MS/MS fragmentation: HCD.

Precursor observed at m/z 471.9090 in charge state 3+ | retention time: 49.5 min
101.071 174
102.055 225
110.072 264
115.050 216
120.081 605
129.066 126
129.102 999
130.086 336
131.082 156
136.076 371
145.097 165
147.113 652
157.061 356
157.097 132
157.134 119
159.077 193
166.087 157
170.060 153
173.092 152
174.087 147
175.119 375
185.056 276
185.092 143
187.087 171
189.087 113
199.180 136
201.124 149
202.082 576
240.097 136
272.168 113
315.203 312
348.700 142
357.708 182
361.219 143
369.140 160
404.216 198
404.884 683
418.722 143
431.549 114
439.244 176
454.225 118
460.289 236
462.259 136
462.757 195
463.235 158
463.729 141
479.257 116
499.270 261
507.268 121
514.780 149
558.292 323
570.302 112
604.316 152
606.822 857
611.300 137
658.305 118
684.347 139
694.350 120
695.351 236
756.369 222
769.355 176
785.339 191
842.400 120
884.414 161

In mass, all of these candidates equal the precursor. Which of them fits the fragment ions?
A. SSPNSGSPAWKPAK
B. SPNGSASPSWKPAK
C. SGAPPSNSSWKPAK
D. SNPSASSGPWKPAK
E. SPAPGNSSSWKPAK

D, namely SNPSASSGPWKPAK.

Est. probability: 99%
Fragment assignments: 147.113 is y1 | 315.203 is y3 | 479.257 is y9^2 | 514.780 is y10^2 | 558.292 is y11^2 | 606.822 is y12^2 | 404.884 is y12^3 | 202.082 is b2 | 785.339 is b9 | 129.102 is y1-18 | 130.086 is y1-17 | 201.124 is y2-17 | 185.056 is b2-17 | 369.140 is b4-17 | 174.087 is a2